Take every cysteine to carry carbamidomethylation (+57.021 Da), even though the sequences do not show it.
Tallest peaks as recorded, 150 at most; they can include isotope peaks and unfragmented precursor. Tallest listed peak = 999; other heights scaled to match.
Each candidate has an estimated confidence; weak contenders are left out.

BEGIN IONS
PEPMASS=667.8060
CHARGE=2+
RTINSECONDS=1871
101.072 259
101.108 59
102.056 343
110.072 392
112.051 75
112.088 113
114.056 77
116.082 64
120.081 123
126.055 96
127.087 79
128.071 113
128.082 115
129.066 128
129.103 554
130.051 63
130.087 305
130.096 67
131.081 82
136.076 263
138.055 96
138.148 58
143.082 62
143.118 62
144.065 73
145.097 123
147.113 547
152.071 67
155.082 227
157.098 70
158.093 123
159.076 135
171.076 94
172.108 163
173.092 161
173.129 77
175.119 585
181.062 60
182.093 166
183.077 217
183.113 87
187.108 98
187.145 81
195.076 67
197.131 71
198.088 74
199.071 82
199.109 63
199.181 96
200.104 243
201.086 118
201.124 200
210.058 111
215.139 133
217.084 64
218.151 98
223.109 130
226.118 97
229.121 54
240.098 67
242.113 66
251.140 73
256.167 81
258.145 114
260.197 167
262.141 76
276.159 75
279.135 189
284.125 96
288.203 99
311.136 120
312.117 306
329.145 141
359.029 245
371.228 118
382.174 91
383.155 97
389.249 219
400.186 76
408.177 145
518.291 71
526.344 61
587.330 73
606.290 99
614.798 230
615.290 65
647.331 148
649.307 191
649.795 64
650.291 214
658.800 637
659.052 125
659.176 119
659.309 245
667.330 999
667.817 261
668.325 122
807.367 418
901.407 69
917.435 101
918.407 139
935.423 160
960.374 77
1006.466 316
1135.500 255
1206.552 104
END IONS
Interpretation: QAEAQCEETLR [confident, 99%]
Modified residues: only the fixed ones; Calculated mass: 1333.5932 Da; Precursor error: +3.2 ppm; Share of listed intensity explained: 34%; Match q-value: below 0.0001; Source protein: Mediator of RNA polymerase II transcription subunit 22 (mdt-22, Q23679)
Annotated peaks: 101.072 a(1), 102.056 immonium E, 112.088 immonium R-NH3, 158.093 y(1)-NH3, 172.108 a(2), 175.119 y(1), 182.093 b(2)-H2O, 183.077 b(2)-NH3, 200.104 b(2), 288.203 y(2), 311.136 b(3)-H2O, 312.117 b(3)-NH3, 329.145 b(3), 382.174 b(4)-H2O, 383.155 b(4)-NH3, 389.249 y(3), 400.186 b(4), 518.291 y(4), 647.331 y(5), 658.800 precursor-H2O++, 807.367 y(6), 918.407 y(7)-NH3, 935.423 y(7), 1006.466 y(8), 1135.500 y(9), 1206.552 y(10)

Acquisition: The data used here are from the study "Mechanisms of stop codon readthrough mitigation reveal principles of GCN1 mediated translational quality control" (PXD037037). Species in the dataset: Caenorhabditis elegans and Homo sapiens. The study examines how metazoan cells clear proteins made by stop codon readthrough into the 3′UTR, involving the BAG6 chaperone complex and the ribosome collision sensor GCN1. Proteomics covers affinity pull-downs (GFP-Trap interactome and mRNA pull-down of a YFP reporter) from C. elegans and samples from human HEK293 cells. Cleavage enzyme: trypsin. Acquired on Q Exactive HF with HCD.